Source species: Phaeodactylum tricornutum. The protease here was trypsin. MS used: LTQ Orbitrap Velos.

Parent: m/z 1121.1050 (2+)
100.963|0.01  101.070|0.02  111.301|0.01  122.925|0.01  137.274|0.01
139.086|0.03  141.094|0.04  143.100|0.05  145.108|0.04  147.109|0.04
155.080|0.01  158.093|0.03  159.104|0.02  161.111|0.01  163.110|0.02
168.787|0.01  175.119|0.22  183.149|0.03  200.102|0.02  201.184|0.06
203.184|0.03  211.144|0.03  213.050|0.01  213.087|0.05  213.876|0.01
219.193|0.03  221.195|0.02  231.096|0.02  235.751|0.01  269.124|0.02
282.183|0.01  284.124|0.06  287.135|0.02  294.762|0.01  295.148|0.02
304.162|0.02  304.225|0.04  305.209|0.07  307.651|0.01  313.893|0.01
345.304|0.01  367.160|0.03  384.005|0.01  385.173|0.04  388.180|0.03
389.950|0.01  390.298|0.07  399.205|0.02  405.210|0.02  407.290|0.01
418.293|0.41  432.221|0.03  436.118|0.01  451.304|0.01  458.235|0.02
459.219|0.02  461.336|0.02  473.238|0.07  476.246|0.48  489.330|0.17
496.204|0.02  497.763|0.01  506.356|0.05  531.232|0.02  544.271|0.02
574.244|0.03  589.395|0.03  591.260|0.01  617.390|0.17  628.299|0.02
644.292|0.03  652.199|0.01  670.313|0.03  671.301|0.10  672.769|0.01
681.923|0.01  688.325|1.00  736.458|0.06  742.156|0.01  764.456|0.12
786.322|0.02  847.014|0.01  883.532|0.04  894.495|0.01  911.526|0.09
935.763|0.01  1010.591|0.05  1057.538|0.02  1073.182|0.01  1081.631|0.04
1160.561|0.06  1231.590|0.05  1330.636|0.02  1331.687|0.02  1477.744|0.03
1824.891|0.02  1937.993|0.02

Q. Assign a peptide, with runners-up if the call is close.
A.
  [iTRAQ8plex]-LAQFFVAPLFDPDATER	0.90

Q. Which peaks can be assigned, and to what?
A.
immonium Q	101.070
y1-NH3	158.093
y1	175.119
internal PL-CO	183.149
internal AQ	200.102
internal PL	211.144
internal DP	213.087
internal TE	231.096
internal PDA	284.124
y2-NH3	287.135
y2	304.162
cleaved tag	305.209
internal PDAT	385.173
y3-NH3	388.180
a1	390.298
y3	405.210
b1	418.293
y4-H2O	458.235
y4-NH3	459.219
a2	461.336
internal PLFD	473.238
y4	476.246
b2	489.330
y5-NH3	574.244
a3	589.395
b3	617.390
y6-H2O	670.313
y6-NH3	671.301
y6	688.325
a4	736.458
b4	764.456
y7-NH3	786.322
a5	883.532
b5-NH3	894.495
b5	911.526
b6	1010.591
b7	1081.631
y10	1160.561
y11	1231.590
y13	1477.744
b15	1937.993

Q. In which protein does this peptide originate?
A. Insulysin (PTTT1_LOCUS15916, A0A8J9STC7), residues 133 to 149.

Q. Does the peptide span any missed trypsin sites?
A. It has none.

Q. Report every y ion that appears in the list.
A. y1, y2, y3, y4, y6, y10, y11 and y13.

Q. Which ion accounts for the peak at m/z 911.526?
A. m/z 911.526 = b5; the first 5 residues (LAQFF), charge 1+.